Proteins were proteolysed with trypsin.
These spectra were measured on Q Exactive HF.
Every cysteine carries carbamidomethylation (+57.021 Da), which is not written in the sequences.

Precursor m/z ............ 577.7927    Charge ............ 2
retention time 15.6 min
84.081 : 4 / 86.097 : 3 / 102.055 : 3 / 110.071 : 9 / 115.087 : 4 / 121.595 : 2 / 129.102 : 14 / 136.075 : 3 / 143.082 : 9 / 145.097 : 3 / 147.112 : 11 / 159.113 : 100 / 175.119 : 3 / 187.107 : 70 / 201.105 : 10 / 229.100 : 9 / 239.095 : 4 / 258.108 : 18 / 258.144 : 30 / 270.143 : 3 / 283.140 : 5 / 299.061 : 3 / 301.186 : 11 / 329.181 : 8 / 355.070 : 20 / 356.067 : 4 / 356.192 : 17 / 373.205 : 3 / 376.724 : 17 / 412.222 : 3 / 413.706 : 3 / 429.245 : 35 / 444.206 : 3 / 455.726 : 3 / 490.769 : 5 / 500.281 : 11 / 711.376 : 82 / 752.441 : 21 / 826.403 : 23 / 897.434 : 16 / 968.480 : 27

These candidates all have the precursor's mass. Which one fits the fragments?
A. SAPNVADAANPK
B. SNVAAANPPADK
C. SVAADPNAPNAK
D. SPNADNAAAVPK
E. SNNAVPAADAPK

C; SVAADPNAPNAK.

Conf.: very strong, 99%
Ion assignments: 147.11 -> y(1), 429.25 -> y(4), 500.28 -> y(5), 711.38 -> y(7), 356.19 -> y(7)++, 826.40 -> y(8), 413.71 -> y(8)++, 897.43 -> y(9), 968.48 -> y(10), 187.11 -> b(2), 258.14 -> b(3), 329.18 -> b(4), 444.21 -> b(5), 129.10 -> y(1)-H2O, 412.22 -> y(4)-NH3, 159.11 -> a(2), 301.19 -> a(4), 115.09 -> internal AA-CO, 143.08 -> internal AA, 258.11 -> internal AAD, 283.14 -> internal PNA, 84.08 -> K-NH3 immonium